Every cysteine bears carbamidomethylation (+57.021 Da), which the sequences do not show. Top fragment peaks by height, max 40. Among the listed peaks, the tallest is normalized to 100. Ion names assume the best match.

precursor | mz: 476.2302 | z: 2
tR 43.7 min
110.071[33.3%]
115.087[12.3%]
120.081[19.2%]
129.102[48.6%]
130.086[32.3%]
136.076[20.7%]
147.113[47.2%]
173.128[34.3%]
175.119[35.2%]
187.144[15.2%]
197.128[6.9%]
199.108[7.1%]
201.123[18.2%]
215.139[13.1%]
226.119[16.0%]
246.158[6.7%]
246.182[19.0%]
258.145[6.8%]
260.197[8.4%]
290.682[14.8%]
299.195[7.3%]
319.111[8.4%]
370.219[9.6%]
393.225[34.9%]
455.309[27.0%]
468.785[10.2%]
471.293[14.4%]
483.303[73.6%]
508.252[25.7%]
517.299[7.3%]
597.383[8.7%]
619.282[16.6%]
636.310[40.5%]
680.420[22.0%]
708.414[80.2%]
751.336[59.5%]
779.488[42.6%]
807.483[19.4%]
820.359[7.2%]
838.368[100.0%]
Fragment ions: {"y1 +R": 175.119, "y2 +A": 246.158, "y3 +F": 393.225, "y4 +D": 508.252, "y5 +Q": 636.310, "y6 +D": 751.336, "y7 +S": 838.368, "b2 +LS": 201.123, "y5-NH3": 619.282, "y7-H2O": 820.359, "a2": 173.128, "imm(F)": 120.081}
Top candidate: LSDQDFAR
Confidence: confident, 99%
Modified residues: none; Error: +0.1 ppm; Protein match: Phosphoribosylformylglycinamidine synthase (GQ588_13925, A0A857DLQ6); Position in protein: 128-135

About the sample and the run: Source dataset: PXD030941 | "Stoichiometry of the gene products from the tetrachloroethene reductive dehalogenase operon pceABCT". This one is from Dehalobacter restrictus. Enzyme: trypsin. Mass spectrometer Orbitrap Exploris 480, fragmentation HCD.